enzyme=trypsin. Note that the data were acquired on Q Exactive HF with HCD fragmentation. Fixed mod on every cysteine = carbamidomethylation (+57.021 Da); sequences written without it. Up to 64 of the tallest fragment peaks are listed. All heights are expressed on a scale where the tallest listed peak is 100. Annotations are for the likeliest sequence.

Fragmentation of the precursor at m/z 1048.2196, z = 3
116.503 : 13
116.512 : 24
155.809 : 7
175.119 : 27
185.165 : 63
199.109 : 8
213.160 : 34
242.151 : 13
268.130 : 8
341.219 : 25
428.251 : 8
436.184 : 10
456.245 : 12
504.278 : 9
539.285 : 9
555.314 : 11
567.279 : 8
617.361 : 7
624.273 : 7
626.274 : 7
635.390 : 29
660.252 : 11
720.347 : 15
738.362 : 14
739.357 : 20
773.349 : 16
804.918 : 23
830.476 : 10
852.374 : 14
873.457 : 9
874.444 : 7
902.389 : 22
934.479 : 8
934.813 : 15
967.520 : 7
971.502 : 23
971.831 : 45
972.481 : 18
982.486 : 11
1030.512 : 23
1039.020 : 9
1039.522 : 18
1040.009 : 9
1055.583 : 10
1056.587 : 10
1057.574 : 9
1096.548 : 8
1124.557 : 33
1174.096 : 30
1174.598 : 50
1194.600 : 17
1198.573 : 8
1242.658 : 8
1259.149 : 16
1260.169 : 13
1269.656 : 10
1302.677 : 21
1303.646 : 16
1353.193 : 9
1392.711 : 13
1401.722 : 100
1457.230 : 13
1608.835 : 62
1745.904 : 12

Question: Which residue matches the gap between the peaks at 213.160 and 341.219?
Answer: The gap comes to 128.059. The residue that fits is glutamine (Q), residue mass 128.059.

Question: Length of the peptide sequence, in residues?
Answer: The peptide has 29 residues.

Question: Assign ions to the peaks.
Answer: 175.119 -> y1 +R, 504.278 -> y4 +VTE, 617.361 -> y5 +I, 830.476 -> y7 +NV, 967.520 -> y8 +H, 1269.656 -> y11 +SNT, 1608.835 -> y14 +PEL, 804.918 -> y14^2+, 1745.904 -> y15 +H, 873.457 -> y15^2+, 982.486 -> y17^2+ +SM, 1039.020 -> y18^2+ +L, 1124.557 -> y20^2+ +GN, 1174.096 -> y21^2+ +V, 1259.149 -> y23^2+ +GI, 1302.677 -> y24^2+ +S, 1353.193 -> y25^2+ +T, 1401.722 -> y26^2+ +P, 934.813 -> y26^3+, 213.160 -> b2 +VI, 341.219 -> b3 +Q, 1030.512 -> y18-NH3^2+, 1392.711 -> y26-H2O^2+, 1457.230 -> y27-NH3^2+, 185.165 -> a2, 199.109 -> int(PT), 242.151 -> int(IQ), 456.245 -> int(PTSGI), 555.314 -> int(PTSGIV), 1039.522 -> y18^2+ 13C, 1174.598 -> y21^2+ 13C

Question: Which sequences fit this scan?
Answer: VIQPTSGIVGNLSMHPELSNTHNVIVTER [0.99]